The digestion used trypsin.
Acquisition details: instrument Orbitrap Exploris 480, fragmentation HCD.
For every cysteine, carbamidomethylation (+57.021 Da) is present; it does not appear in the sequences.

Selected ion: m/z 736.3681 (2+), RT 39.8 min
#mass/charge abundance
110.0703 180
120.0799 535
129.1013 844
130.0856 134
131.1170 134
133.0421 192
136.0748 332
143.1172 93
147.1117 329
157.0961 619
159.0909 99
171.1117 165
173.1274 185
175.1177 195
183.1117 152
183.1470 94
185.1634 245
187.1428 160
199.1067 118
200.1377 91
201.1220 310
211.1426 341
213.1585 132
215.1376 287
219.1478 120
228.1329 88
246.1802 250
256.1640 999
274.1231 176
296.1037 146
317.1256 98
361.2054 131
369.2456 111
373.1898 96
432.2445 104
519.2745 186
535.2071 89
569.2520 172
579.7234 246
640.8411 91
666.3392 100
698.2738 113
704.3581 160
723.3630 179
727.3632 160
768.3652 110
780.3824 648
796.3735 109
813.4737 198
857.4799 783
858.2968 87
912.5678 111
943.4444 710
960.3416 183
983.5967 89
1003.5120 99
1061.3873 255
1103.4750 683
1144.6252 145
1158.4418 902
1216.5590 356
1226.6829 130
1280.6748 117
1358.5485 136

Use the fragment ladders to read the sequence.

The precursor ion at m/z 736.3681 carries charge 2+, so its neutral mass is 1470.722 Da.

y ions: C-terminus first, starting mass water plus a proton (19.018):
y1 147.1117: +128.0939 = K
y2 246.1802: +99.0685 = V
y3 361.2054: +115.0252 = D
y4 432.2445: +71.0391 = A
y5 519.2745: +87.0300 = S
y6 666.3392: +147.0647 = F
y7 723.3630: +57.0238 = G
y8 780.3824: +57.0194 = G
y9 943.4444: +163.0620 = Y
y10 1103.4750: +160.0306 = C(+57.02)
y11 1216.5590: +113.0840 = L/I
Delta (MH+ - last y): 255.17 = possibly R + V

b series | from N-terminus | start H+ (1.007):
b? 157.0961: +156.0888 = possibly R, or G + V
b? 256.1640: +99.0679 = V
b? 369.2456: +113.0816 = L/I

Together the steps give [gap 156.0888]VLCYGGFSADVK, with each open stretch written as its mass. Leu and Ile weigh the same, so both are written L.

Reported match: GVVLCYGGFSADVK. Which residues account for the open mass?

156.0888 = GV (calculated 156.090)
The peptide's calculated mass is 1470.718 Da.

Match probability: 0.99
Explained peaks: 256.16 b3, 129.10 a2, 943.44 y9, 1103.48 y10, 780.38 y8, 157.10 b2, 120.08 F immonium, 1216.56 y11, 136.07 Y immonium, 147.11 y1, 246.18 y2, 185.16 internal VL-CO, 133.04 C(cam) immonium, 519.27 y5, 723.36 y7, 130.09 y1-NH3, 213.16 internal VL, 361.21 y3, 369.25 b4, 432.24 y4, 666.34 y6, 373.19 internal VLC